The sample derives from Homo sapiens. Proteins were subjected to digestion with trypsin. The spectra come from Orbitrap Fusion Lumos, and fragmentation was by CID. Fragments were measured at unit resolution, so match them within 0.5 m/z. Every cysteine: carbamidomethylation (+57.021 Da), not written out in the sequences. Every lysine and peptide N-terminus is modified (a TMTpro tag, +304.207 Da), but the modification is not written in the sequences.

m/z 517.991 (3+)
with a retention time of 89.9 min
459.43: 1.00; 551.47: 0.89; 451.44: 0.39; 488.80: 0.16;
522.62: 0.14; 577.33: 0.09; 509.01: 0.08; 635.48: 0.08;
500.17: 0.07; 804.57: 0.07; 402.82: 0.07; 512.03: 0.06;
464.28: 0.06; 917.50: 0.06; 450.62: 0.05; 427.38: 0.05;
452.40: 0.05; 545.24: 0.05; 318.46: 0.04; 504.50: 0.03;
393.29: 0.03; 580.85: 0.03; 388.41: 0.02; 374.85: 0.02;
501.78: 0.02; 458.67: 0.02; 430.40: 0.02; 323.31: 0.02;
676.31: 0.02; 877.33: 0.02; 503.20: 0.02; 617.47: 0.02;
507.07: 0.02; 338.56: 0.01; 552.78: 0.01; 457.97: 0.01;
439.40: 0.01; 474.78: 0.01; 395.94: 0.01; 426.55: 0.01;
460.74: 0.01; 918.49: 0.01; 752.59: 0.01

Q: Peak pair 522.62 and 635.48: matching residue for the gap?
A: Delta = 112.86; match: leucine or isoleucine (L/I) (residue mass 113.08).

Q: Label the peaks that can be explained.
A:
| m/z | ion |
|---|---|
| 459.43 | b6++ |
| 551.47 | b8++ |
| 451.44 | y1 |
| 522.62 | y2 |
| 635.48 | y3 |
| 804.57 | b5 |
| 402.82 | b5++ |
| 917.50 | b6 |
| 452.40 | y1 isotope |
| 318.46 | y3++ |
| 504.50 | y2-H2O |
| 374.85 | y4++ |
| 918.49 | b6 isotope |

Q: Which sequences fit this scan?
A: DEALAILAK
Posterior probability: 0.98
Not ruled out: none in contention

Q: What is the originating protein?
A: Small subunit processome component 20 homolog (UTP20, O75691), residues 440 to 448.

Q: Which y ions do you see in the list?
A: y1, y2, y3 and y4.

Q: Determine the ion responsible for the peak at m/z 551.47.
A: At m/z 551.47: b8++, corresponding to the first 8 residues (DEALAILA), charge 2+.

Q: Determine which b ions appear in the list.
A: b5, b6 and b8.